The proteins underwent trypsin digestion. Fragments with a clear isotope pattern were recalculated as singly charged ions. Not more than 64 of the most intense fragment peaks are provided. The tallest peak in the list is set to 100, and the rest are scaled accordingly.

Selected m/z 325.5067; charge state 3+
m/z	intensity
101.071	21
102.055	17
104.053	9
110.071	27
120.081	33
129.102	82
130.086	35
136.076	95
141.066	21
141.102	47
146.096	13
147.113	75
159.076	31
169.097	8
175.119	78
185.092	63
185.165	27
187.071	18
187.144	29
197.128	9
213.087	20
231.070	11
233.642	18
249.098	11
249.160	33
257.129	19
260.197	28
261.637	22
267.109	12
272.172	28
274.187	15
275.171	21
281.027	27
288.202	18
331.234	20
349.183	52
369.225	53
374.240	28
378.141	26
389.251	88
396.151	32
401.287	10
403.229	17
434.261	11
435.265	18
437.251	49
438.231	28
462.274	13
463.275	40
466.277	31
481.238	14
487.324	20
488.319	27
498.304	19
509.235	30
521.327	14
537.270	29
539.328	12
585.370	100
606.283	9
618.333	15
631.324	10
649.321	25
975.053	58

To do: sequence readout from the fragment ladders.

The precursor m/z of 325.5067 at charge 3+ translates to a neutral mass of 973.498 Da.

From the C-terminus, the y series, with water plus one proton (19.018) as its origin:
y1 175.119: +156.101 = R
y2 272.172: +97.053 = P
y3 369.225: +97.053 = P
y4 466.277: +97.052 = P
MH+ exceeds the last y ion by 508.23, corresponding to a gap of unknown composition

b ladder, starting at 1.007 for a proton, read from the N-terminus:
b2 267.109: +266.102 = possibly E + H (order not shown)
b3 396.151: +129.042 = E
b4 509.235: +113.084 = L/I
b5 606.283: +97.048 = P
From the end of the b ladder to the whole peptide (MH+, less water): 350.21 = a gap of unknown composition

What the steps support is <gap 266.102>ELPPPR; they leave the rest open. L stands for leucine or isoleucine, which have the same mass.

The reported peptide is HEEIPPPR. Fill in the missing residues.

The gap of 266.102 is HE, calculated 266.102.
The whole peptide comes to 973.498 Da, against 973.498 measured.

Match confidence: very strong
Peak labels:
m/z 102.055: E immonium
m/z 110.071: H immonium
m/z 175.119: y(1)
m/z 233.642: y(4)^2
m/z 249.098: b(2)-18
m/z 267.109: b(2)
m/z 272.172: y(2)
m/z 369.225: y(3)
m/z 378.141: b(3)-18
m/z 396.151: b(3)
m/z 466.277: y(4)
m/z 481.238: a(4)
m/z 509.235: b(4)
m/z 606.283: b(5)